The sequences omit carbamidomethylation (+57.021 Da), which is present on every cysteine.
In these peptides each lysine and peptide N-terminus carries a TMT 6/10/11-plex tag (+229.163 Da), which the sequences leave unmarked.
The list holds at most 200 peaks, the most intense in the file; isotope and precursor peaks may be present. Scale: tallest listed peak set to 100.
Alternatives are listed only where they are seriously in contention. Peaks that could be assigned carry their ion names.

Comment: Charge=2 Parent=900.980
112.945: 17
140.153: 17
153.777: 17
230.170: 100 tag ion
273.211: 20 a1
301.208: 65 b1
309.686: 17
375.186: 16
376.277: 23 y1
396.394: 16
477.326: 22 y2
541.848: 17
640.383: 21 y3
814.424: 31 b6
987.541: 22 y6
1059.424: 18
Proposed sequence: AINNGDFEAYTK (highly likely, 90%)
Molecular formula: C75[13C]8H127N17[15N]2O25; Cleavages seen: 5 of 11; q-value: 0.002

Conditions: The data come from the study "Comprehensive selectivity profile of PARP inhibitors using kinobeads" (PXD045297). Sample from Homo sapiens. Recorded for this sample: material: lysate mix of HEK293, K-562, HepG2 cells and placenta; method: kinobeads pull-down, TMT labelled. Digestion enzyme: trypsin.